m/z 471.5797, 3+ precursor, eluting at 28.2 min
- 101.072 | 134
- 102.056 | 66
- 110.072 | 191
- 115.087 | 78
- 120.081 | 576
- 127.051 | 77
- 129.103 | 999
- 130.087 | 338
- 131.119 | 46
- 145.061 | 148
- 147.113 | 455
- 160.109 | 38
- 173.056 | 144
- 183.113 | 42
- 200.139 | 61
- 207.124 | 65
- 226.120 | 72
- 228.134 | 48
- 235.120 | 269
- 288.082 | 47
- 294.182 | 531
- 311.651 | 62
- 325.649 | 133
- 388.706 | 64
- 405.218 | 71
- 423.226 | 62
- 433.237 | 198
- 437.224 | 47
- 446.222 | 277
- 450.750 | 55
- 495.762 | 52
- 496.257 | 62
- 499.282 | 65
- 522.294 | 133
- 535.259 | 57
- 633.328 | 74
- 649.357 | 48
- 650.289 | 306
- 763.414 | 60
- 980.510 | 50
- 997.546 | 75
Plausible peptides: {"DGDKPHIQVEFK": "very strong"}
Mods: none
Precursor mass error: +5.4 ppm
Bonds covered: 10 of 11
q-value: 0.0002
Protein: Heat shock cognate 70 kDa protein 1 (hspB, P36415)
Protein's organism: Dictyostelium discoideum
Precursor neutral mass: 1411.717 Da
Residues whose order the peaks leave open: I7-Q8
Peaks accounted for:
147.113: y1
294.182: y2
423.226: y3
522.294: y4
450.750: y7++
997.546: y8
499.282: y8++
649.357: y11++
433.237: y11+++
173.056: b2
288.082: b3
650.289: b6
325.649: b6++
446.222: b8++
495.762: b9++
129.103: y1-H2O
130.087: y1-NH3
405.218: y3-H2O
633.328: y5-NH3
980.510: y8-NH3
145.061: a2
200.139: QV-CO internal
207.124: PH-CO internal
228.134: QV internal
235.120: PH internal
101.072: Imm-Q
102.056: Imm-E
110.072: Imm-H
120.081: Imm-F

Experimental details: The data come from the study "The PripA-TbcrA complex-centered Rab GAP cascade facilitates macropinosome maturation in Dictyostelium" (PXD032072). Organism(s): Dictyostelium discoideum. Protease used: trypsin. The mass spectrometer used was Q Exactive, with HCD as the fragmentation method.